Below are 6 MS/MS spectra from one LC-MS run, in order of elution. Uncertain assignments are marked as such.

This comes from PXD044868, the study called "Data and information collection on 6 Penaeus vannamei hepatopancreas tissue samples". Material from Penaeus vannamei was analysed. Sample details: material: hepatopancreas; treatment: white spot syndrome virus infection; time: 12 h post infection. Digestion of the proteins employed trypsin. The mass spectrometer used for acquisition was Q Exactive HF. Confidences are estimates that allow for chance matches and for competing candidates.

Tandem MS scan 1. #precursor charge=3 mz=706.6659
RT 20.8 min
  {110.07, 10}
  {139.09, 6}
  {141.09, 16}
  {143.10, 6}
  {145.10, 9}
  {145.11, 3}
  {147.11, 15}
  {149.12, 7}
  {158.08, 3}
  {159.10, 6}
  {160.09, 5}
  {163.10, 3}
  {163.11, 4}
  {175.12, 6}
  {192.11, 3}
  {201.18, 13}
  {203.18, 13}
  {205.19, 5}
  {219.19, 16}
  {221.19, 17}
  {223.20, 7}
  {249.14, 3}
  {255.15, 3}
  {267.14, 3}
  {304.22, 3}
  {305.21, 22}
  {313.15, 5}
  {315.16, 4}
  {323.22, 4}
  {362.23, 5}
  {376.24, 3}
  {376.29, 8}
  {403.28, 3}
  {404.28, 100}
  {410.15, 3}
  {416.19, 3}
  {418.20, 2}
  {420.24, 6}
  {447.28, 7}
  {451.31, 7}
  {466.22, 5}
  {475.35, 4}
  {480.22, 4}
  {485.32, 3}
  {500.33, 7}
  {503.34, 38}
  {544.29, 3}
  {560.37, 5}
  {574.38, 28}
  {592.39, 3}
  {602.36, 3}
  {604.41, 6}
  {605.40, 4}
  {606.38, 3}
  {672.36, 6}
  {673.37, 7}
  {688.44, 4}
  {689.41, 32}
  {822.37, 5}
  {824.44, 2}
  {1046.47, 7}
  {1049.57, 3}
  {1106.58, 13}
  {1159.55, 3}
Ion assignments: 175.12 is y1, 544.29 is y5, 1046.47 is y9, 1159.55 is y10, 420.24 is b1, 822.37 is b5, 480.22 is b6(2+), 255.15 is y2-NH3, 110.07 is Imm-H
Best match: (itraq8)-N(deam)GGC(cam)QHLC(cam)ENVSGQPR, probability 0.60

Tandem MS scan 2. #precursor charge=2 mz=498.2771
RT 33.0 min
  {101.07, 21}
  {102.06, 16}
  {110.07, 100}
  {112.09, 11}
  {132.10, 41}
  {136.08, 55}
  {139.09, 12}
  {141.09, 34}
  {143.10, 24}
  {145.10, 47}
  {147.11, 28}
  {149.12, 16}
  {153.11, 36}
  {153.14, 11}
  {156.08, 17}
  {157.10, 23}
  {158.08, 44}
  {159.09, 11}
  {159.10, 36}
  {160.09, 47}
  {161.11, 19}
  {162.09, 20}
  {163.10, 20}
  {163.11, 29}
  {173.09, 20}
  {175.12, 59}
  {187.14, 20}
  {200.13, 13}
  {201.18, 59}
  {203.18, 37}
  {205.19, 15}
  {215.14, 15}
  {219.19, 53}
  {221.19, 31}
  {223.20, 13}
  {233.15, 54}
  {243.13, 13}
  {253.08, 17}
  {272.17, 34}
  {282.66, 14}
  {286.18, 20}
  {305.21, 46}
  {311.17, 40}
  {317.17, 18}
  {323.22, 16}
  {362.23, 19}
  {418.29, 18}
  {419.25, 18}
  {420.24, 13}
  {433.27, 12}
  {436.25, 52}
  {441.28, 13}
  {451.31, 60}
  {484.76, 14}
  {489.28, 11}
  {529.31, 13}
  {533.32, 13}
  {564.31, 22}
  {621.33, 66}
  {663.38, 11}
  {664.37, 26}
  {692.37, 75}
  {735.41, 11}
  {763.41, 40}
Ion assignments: 132.10 is y1, 233.15 is y2, 436.25 is b1, 564.31 is b2, 621.33 is b3, 692.37 is b4, 763.41 is b5, 215.14 is y2-H2O, 286.18 is y3-H2O, 664.37 is a4, 735.41 is a5, 489.28 is precursor-H2O(2+), 101.07 is Imm-Q
Best match: (itraq8)-MQGAATI, probability 0.99
Modifications: an iTRAQ 8-plex tag on the N-terminus; Calculated mass: 994.5424 Da; Bonds covered: 6 of 6; Species: Penaeus vannamei; Specificity: one end was not made by the enzyme

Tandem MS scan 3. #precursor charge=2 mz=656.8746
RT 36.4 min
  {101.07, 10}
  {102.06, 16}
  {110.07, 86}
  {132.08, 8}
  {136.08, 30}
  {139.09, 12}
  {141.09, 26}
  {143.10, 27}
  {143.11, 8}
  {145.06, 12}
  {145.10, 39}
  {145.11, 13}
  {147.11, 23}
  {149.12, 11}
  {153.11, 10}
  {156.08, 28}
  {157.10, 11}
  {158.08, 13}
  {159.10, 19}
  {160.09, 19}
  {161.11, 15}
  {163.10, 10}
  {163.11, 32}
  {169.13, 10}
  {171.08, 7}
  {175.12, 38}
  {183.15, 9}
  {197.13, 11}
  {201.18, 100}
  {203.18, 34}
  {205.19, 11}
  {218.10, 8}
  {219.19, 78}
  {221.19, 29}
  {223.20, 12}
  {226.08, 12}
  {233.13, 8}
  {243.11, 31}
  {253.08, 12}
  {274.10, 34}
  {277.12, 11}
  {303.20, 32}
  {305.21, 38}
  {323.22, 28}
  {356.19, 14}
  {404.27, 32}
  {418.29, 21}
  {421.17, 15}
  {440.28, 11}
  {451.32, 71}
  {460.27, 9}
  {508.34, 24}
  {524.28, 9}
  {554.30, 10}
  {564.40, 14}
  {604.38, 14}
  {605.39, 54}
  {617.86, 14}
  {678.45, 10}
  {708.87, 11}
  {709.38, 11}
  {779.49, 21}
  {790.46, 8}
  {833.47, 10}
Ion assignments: 451.32 is y1, 564.40 is y2, 678.45 is y3, 779.49 is y4, 145.06 is b2, 274.10 is b3, 421.17 is b4, 102.06 is Imm-E
Best match: SGEFITNIK(itraq8), probability 0.90
Modifications: an iTRAQ 8-plex tag on K9; Calculated mass: 1311.7341 Da; Bonds covered: 7 of 8; Species: Penaeus vannamei

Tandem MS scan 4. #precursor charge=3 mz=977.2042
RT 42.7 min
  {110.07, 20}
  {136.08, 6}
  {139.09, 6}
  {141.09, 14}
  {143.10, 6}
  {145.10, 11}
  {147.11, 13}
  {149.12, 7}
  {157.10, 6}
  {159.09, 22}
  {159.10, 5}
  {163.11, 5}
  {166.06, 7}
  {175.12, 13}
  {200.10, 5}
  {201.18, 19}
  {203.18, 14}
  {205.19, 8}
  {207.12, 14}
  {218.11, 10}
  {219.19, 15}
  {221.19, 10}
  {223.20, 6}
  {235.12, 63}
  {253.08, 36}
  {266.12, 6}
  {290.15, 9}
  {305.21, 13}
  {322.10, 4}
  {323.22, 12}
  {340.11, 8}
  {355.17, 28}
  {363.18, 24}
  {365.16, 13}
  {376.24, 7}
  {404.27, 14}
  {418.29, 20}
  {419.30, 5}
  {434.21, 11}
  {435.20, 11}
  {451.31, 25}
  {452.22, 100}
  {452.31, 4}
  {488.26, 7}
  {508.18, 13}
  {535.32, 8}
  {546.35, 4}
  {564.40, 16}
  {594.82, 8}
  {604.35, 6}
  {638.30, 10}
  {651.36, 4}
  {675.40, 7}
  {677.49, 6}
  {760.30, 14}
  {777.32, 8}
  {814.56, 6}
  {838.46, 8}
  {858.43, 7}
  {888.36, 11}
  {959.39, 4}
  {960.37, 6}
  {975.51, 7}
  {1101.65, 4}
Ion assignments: 451.31 is y1, 564.40 is y2, 677.49 is y3, 814.56 is y4, 1101.65 is y7, 418.29 is b1, 546.35 is b2, 675.40 is b3, 838.46 is b4, 975.51 is b5, 488.26 is b5(2+), 594.82 is b7(2+), 651.36 is b8(2+), 858.43 is b12(2+), 110.07 is Imm-H, 136.08 is Imm-Y
Best match: (itraq8)-LQEYHVNLGQNDITADHIIK(itraq8), probability 0.99
Modifications: an iTRAQ 8-plex tag on the N-terminus and an iTRAQ 8-plex tag on K20; Calculated mass: 2928.5919 Da; Bonds covered: 13 of 19; Species: Penaeus vannamei; Specificity: one end was not made by the enzyme

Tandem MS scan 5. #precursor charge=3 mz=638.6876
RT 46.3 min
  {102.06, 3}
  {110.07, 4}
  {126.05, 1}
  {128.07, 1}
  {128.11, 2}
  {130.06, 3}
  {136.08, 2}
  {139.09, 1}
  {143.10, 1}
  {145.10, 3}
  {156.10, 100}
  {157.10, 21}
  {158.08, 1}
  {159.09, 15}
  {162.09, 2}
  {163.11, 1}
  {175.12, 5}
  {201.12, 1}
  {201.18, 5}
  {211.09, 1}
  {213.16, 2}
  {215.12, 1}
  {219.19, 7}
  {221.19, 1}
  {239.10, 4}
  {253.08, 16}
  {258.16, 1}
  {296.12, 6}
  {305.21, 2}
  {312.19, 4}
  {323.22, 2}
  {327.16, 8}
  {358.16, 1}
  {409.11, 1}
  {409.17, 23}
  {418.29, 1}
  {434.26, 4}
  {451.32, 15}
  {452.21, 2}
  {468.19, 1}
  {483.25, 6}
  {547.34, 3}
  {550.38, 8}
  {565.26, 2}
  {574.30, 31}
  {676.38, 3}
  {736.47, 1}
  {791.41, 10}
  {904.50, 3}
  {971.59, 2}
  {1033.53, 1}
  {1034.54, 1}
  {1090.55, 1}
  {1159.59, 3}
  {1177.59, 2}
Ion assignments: 451.32 is y1, 550.38 is y2, 736.47 is y3, 434.26 is b1, 547.34 is b2, 676.38 is b3, 791.41 is b4, 904.50 is b5, 1033.53 is b6, 1090.55 is b7, 1177.59 is b8, 1159.59 is b8-H2O, 102.06 is Imm-E, 159.09 is Imm-W, 305.21 is cleaved tag
Best match: (itraq8)-EIEDIEGSWVK(itraq8) via the M+1 peak, probability 0.99
Modifications: an iTRAQ 8-plex tag on the N-terminus and an iTRAQ 8-plex tag on K11; Calculated mass: 1912.0403 Da; Bonds covered: 10 of 10

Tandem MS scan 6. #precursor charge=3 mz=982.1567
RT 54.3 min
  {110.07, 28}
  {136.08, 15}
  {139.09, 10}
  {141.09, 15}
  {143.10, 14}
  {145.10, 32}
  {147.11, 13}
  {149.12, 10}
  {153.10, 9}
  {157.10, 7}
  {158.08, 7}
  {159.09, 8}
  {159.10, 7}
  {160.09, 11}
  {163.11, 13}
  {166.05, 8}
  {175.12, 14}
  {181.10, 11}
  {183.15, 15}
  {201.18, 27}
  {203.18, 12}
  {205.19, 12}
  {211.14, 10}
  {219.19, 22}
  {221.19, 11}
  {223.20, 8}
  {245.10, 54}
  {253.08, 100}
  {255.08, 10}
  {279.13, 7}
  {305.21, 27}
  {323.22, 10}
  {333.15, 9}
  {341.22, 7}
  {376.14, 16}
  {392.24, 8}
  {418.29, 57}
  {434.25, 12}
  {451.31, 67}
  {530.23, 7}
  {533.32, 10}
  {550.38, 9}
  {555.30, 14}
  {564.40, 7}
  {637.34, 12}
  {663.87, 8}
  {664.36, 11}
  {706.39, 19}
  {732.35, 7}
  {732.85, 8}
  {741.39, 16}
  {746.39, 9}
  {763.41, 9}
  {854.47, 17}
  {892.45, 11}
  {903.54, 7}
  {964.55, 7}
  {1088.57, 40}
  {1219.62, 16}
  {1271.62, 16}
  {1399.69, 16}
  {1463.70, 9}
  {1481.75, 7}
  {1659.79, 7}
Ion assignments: 279.13 is y2, 706.39 is y6, 892.45 is y8, 1088.57 is y10, 1219.62 is y11, 1463.70 is y13, 732.35 is y13(2+), 392.24 is b1, 555.30 is b2, 741.39 is b3, 854.47 is b4, 1271.62 is b8, 1481.75 is b10, 1399.69 is y13-CH4SO, 376.14 is internal-PM(ox)M, 136.08 is Imm-Y, 159.09 is Imm-W, 732.85 is y13(2+)+i
Best match: (itraq8)-SYWLSTNDPIPM(ox)MPVADSAIRPY, probability 0.75; alternatively (itraq8)-SYWLSTNDPIP(ox)MMPVADSAIRPY, probability 0.15; alternatively (itraq8)-SYWLSTNDPIPMM(ox)PVADSAIRPY, probability 0.10
Positional isomers that this scan does not fully resolve.
Species: Penaeus vannamei